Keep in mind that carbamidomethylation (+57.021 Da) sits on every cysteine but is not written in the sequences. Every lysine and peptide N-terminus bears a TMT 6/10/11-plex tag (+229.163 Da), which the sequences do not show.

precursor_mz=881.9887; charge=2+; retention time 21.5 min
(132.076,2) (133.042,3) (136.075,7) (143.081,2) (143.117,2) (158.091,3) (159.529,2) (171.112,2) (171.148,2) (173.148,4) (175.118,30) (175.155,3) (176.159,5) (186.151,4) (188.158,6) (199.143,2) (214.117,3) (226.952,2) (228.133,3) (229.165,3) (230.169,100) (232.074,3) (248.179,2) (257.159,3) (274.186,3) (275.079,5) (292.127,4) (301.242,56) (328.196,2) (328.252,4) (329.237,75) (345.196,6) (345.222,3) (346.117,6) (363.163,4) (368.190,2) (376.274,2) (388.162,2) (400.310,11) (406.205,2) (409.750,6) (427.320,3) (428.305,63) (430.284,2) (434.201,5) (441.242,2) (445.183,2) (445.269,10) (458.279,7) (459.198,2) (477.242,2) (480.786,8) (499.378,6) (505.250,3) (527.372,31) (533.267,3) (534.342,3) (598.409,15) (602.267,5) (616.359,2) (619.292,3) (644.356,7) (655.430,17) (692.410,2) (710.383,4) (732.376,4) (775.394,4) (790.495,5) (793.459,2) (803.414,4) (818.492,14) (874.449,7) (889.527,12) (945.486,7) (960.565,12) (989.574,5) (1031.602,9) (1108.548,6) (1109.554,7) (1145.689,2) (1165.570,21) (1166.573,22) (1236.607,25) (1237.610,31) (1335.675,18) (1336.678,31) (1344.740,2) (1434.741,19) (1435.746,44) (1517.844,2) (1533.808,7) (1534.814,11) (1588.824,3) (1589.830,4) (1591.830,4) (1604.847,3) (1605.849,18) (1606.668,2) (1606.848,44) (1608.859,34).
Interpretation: VVVAGYAAALNCAVR
Estimated confidence: 0.99
Runners-up: none
Chemical formula: C75[13C]4H132N21[15N]O21S
Intensity explained: 68%
Cleavages seen: 14 of 14
Assignments:
intact tag	230.169
b1	329.237
b2	428.305
a1	301.242
b3	527.372
y12 M+1	1237.610
y1	175.118
y12	1236.607
y11 M+1	1166.573
y11	1165.570
y14	1434.741
y13	1335.675
b5	655.430
b4	598.409
b6	818.492
b8	960.565
b7	889.527
a2	400.310
b9	1031.602
y8	874.449
imm(Y)	136.075
y10 M+1	1109.554
y9	945.486
y10	1108.548
int(NCA)	346.117
a3	499.378
a6	790.495
y5-NH3	602.267
int(NC)	275.079
y7	803.414
int(AGY)	292.127
int(AGYA)	363.163
y6	732.376
int(AAA)	214.117
y1-NH3	158.091
y4	505.250
y5	619.292
y2-NH3	257.159
y3	345.222
int(CA)	232.074
imm(C(cam))	133.042
int(LN)	228.133
y2	274.186
int(VV-CO)	171.148
int(NCAV)	445.183
y3-NH3	328.196
int(LNC)	388.162
int(ALNC)	459.198
int(VA-CO)	143.117
int(AA)	143.081
int(VA)	171.112
int(VV)	199.143

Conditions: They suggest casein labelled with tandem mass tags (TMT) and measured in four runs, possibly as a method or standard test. The digesting enzyme was trypsin. Fragmentation | HCD.